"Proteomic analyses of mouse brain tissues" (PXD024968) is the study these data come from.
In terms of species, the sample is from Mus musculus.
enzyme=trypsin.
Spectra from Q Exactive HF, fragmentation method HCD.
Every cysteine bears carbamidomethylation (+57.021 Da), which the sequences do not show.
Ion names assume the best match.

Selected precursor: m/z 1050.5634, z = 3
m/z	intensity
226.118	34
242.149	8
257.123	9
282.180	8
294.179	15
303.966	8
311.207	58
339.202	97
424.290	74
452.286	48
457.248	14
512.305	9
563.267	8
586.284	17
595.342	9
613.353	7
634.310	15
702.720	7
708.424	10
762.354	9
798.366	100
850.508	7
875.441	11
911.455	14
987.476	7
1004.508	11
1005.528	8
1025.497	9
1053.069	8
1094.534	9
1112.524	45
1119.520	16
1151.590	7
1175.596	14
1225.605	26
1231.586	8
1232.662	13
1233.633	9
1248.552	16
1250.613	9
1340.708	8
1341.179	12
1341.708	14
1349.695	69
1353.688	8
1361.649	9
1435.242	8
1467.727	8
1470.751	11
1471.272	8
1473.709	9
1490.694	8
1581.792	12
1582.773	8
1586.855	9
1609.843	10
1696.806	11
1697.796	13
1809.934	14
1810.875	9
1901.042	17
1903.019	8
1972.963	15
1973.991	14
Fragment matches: 294.179 -> y2 +FK | 457.248 -> y3 +Y | 586.284 -> y4 +E | 798.366 -> y6 +PD | 911.455 -> y7 +I | 1025.497 -> y8 +N | 1112.524 -> y9 +S | 1225.605 -> y10 +I | 1353.688 -> y11 +K | 1467.727 -> y12 +N | 1581.792 -> y13 +N | 1696.806 -> y14 +D | 1809.934 -> y15 +L | 1972.963 -> y16 +Y | 1349.695 -> y23^2 | 282.180 -> b3 +LPA | 339.202 -> b4 +G | 452.286 -> b5 +L | 850.508 -> b9 | 1094.534 -> y9-18 | 1340.708 -> y23-18^2 | 1341.179 -> y23-17^2 | 311.207 -> a4 | 424.290 -> a5 | 226.118 -> PAG internal | 242.149 -> AGL internal | 512.305 -> PTSLL internal | 613.353 -> PTSLLT internal | 1697.796 -> y14 iso1
Candidate: LPAGLPTSLLTLYLDNNKISNIPDEYFK, probability 99%
Elemental formula: C146H229N33O44
Calculated mass: 3148.6696 Da
Share of listed intensity explained: 69%
Bonds covered: 18 of 27
Protein: Lumican (Lum, P51885)
Position in protein: 199-226
Taxon: Mus musculus
Order not shown by the fragments: L1-A3, P6-L9, L10-L12, P23-D24, F27-K28